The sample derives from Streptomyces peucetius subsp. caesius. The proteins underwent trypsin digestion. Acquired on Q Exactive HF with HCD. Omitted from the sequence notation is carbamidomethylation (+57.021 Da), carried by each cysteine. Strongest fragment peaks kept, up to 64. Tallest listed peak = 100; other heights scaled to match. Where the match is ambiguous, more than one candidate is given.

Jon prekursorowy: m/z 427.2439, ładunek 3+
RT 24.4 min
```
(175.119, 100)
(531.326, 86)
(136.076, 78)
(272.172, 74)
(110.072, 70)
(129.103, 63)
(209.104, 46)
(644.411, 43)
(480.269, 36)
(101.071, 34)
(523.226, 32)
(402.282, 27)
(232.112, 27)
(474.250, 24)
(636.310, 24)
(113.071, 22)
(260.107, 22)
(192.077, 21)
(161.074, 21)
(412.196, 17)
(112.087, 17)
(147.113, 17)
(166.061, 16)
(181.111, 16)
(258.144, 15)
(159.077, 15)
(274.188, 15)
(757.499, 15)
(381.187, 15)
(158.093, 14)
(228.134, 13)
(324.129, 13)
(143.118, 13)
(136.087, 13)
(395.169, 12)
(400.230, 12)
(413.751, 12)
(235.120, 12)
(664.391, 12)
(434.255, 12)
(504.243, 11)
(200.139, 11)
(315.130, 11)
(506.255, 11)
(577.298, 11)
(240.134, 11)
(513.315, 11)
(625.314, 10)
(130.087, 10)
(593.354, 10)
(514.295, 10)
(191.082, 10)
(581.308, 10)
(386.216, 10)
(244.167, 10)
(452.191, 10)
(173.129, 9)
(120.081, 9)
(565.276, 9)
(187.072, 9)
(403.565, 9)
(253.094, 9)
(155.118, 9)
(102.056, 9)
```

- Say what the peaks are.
  175.119 y1, 531.326 y4, 110.072 imm. H, 209.104 b2, 644.411 y5, 101.071 imm. Q, 523.226 b5, 402.282 y3, 636.310 b6, 112.087 imm. R-NH3, 181.111 a2, 274.188 y2, 757.499 y6, 158.093 y1-NH3, 324.129 b3, 395.169 b4, 315.130 internal DAQ, 513.315 y4-H2O, 514.295 y4-NH3, 452.191 internal HDAQ, 403.565 y10 3+, 102.056 imm. E

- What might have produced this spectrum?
    AHDAQLIEKVR | 99%